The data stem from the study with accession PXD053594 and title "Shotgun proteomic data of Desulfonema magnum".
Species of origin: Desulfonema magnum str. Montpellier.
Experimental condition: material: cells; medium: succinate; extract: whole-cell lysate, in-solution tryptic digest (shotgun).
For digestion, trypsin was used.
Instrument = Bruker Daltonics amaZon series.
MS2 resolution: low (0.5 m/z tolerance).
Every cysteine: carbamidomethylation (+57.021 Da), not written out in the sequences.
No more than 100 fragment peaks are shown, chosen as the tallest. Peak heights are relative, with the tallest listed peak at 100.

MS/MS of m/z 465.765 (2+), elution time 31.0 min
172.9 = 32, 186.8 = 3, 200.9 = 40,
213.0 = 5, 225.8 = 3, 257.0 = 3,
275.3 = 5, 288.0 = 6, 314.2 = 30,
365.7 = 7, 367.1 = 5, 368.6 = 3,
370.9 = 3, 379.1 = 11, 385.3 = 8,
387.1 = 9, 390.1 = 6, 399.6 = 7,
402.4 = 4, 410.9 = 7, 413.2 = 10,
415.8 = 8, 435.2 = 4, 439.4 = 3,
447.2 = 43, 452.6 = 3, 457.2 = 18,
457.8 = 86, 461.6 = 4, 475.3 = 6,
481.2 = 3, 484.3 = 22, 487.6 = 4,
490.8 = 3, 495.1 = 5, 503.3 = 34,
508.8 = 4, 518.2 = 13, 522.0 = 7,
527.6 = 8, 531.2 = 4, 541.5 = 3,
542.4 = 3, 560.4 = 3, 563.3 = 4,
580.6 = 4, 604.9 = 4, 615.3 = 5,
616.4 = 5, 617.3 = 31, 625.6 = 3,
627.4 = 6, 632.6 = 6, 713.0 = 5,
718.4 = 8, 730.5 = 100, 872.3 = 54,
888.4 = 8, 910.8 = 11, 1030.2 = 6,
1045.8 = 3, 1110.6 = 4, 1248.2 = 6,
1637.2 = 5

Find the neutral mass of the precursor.
Result 929.515 Da; calc: (m/z − 1.00728) × 2.

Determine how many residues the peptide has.
It has 10 residues.

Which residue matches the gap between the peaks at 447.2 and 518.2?
Gap of 71.0 observed, consistent with residue mass 71.0 for alanine (A).

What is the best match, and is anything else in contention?
TVIVAGGADK (0.99)

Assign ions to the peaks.
390.1 -> y4, 447.2 -> y5 +G, 518.2 -> y6 +A, 617.3 -> y7 +V, 730.5 -> y8 +I, 365.7 -> y8(2+), 200.9 -> b2 +TV, 314.2 -> b3 +I, 413.2 -> b4 +V, 484.3 -> b5 +A, 541.5 -> b6 +G, 172.9 -> a2, 385.3 -> a4